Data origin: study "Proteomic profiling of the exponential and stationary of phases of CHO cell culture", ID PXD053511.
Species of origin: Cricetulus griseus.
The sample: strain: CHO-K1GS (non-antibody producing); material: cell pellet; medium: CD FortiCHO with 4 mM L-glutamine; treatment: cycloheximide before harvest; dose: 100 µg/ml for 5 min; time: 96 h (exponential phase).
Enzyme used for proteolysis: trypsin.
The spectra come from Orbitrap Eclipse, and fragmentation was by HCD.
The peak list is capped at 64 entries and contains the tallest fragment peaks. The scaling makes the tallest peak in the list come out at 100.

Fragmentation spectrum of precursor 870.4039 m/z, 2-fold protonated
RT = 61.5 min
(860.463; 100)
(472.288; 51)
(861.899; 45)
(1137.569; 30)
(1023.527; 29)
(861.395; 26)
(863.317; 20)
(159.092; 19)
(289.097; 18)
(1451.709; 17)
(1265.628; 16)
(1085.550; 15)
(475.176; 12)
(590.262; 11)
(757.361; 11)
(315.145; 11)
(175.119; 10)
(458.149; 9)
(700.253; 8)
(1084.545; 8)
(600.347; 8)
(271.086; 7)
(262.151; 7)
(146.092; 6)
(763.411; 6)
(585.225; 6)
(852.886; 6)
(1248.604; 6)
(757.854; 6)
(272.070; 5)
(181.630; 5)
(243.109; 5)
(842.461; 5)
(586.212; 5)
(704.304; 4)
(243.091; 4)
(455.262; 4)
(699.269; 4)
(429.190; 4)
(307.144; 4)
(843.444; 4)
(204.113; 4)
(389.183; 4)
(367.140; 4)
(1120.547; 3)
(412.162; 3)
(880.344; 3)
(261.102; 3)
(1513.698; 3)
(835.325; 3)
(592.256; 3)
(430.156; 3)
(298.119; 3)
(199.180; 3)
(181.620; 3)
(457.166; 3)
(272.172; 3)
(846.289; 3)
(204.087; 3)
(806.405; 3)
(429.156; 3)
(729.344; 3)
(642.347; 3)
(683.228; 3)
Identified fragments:
  175.12 y1 +R
  262.15 y2 +S
  472.29 y4 +PL
  600.35 y5 +Q
  763.41 y6 +Y
  860.46 y7 +P
  1023.53 y8 +Y
  1137.57 y9 +N
  1265.63 y10 +Q
  1451.71 y11 +W
  289.10 b2 +QC(+57.02)
  475.18 b3 +W
  880.34 b6 +QNY
  455.26 y4-NH3
  843.44 y7-NH3
  1120.55 y9-NH3
  1248.60 y10-NH3
  271.09 b2-H2O
  272.07 b2-NH3
  457.17 b3-H2O
  458.15 b3-NH3
  585.23 b4-H2O
  586.21 b4-NH3
  699.27 b5-H2O
  700.25 b5-NH3
  863.32 b6-NH3
  261.10 a2
  861.40 prec-H2O 2+
  243.11 internal QN
  315.15 internal WQ
  389.18 internal PYQ
  429.19 internal WQN
  592.26 internal WQNY
  159.09 imm. W
  861.90 prec-H2O 2+ M+1
Best hit: QC(+57.02)WQNYPYQPLSR 0.99
Chemical formula: C78H110N22O22S | Bond coverage: 10 of 12 | From protein: Ceramide synthase 5 (Cers5, A0A8C2LR61) | Position in protein: 173-185 | Organism: Cricetulus griseus | Neutral mass: 1738.793 Da | Order taken from the database: Q1-C2, P10-L11